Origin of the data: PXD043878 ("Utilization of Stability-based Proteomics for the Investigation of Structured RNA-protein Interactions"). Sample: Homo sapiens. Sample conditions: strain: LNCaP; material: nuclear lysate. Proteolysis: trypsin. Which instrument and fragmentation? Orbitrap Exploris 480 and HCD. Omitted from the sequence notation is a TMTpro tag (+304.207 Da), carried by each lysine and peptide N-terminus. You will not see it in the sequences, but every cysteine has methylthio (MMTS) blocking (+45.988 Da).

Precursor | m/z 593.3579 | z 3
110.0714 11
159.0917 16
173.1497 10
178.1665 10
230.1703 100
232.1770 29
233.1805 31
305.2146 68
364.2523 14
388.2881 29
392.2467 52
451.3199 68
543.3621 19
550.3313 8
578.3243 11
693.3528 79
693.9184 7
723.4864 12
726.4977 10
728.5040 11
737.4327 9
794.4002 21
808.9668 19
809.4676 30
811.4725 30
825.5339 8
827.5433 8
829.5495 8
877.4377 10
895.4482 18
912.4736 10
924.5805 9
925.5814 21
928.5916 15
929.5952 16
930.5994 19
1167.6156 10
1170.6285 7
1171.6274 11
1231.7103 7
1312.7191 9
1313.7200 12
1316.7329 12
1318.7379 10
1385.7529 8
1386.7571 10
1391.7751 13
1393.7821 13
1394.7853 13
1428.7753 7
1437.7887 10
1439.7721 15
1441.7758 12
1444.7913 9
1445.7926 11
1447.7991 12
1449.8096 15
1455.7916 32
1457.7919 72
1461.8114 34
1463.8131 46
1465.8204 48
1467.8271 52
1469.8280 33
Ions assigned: b3 (693.35); y1 (451.32); whole tag (305.21); b1 (392.25); b4 (794.40); y4++ (543.36); b5 (895.45); imm. W (159.09); a1 (364.25); b2 (578.32); b5-H2O (877.44); a2 (550.33); y6++ (693.92)
Call: SWDTTKK
Conf.: confident, 99%
Mods: only the fixed ones
Error: -2.1 ppm
Bond coverage: 6 of 6
Source protein: Heterogeneous nuclear ribonucleoprotein D0 (HNRNPD, Q14103)
Position in protein: 105-111
Species: Homo sapiens
Specificity: one end was not made by the enzyme
Order taken from the database: none